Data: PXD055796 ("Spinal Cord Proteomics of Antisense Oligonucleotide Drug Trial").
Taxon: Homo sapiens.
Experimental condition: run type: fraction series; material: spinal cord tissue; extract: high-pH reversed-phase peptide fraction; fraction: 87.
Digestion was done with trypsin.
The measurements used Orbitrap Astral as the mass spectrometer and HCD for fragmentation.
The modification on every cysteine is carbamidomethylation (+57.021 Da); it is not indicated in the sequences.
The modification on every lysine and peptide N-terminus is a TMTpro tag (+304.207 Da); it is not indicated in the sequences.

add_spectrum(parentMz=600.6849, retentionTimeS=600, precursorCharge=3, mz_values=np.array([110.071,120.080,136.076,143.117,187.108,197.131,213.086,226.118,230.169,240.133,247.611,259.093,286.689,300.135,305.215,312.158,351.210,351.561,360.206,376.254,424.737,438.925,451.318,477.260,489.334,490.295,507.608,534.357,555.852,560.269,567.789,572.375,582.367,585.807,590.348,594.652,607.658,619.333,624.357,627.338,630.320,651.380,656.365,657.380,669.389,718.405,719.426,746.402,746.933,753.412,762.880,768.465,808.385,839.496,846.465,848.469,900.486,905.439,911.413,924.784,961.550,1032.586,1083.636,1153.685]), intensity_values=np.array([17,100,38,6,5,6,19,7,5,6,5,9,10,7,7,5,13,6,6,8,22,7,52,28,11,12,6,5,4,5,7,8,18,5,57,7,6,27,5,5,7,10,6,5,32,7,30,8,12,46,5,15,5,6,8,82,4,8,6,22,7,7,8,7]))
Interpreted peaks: [(451.32, "y(1)"), (582.37, "y(2)"), (669.39, "y(3)"), (768.47, "y(4)"), (839.50, "y(5)"), (656.37, "y(9)²⁺"), (376.25, "b(1)"), (489.33, "b(2)"), (719.43, "b(4)"), (848.47, "b(5)"), (961.55, "b(6)"), (1032.59, "b(7)"), (651.38, "y(3)-H2O"), (572.38, "b(3)-H2O"), (305.22, "whole tag")]
Candidate: AITEELAVSMK (prob. 99%)
Formula: C67[13C]14H140N14[15N]4O24S | Calculated monoisotopic mass: 1799.0360 Da | Backbone bonds with an ion: 9 of 10 | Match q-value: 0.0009 | Precursor neutral mass: 1799.033 Da | Specificity: one end was not made by the enzyme | Order not fixed by the main ion series: T3-E4